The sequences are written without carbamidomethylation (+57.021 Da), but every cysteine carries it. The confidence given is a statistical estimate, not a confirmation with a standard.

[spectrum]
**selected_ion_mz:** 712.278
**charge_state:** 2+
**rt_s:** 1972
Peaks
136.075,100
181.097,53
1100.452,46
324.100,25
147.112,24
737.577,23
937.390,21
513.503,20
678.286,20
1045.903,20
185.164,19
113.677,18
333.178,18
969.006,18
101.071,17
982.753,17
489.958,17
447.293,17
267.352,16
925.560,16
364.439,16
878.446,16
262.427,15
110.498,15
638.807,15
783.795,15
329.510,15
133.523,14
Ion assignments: imm Q = 101.071; imm Y = 136.075; y1 = 147.112; b2 = 324.100; y3 = 333.178; y6 = 678.286; y8 = 937.390; y9 = 1100.452
Candidates, best first: {"YCYMQSEEDAK": "99%"}
Intensity explained: 42%
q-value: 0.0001
Observed mass: 1422.541 Da

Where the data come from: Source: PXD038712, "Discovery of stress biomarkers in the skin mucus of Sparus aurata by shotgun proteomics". Sample source (organism): Sparus aurata. The sample: material: skin mucus; treatment: hypoxia. Protein cleavage by trypsin. Spectra from Q Exactive.